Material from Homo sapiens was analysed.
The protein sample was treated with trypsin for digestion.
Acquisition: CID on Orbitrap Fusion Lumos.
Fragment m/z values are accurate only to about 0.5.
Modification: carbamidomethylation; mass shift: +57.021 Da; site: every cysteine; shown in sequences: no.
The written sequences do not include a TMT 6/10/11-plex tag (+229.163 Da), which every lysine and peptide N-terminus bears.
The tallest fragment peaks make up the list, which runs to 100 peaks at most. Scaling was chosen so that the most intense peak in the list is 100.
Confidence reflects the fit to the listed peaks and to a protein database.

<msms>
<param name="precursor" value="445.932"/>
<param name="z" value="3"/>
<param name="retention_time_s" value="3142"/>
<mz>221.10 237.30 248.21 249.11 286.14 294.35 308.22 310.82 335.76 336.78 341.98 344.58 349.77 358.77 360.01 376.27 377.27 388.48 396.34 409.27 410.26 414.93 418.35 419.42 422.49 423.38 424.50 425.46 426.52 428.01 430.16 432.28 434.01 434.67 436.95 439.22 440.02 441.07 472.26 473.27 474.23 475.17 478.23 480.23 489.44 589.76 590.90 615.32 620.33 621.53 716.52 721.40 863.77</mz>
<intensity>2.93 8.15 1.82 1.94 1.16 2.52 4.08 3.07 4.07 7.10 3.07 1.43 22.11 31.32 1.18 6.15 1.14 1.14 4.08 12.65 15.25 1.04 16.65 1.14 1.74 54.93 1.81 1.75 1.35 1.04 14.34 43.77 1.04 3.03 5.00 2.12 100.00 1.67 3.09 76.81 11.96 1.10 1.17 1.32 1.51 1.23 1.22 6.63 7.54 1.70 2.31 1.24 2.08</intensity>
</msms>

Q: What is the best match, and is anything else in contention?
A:
1. FTHTFPK (0.99)

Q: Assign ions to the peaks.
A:
237.30 → y2^2+
308.22 → b3^2+
310.82 → y3^2+
349.77 → b4-H2O^2+
358.77 → b4^2+
376.27 → y1
423.38 → b5-H2O^2+
430.16 → y5^2+
432.28 → b5^2+
440.02 → precursor-H2O^3+
473.27 → y2
474.23 → y2 M+1
615.32 → b3
620.33 → y3
621.53 → y3 M+1
716.52 → b4

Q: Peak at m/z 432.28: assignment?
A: Ion: b5^2+. m/z: 432.28. Corresponds to the first 5 residues (FTHTF), charge 2+.

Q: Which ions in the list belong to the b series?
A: b3, b4 and b5.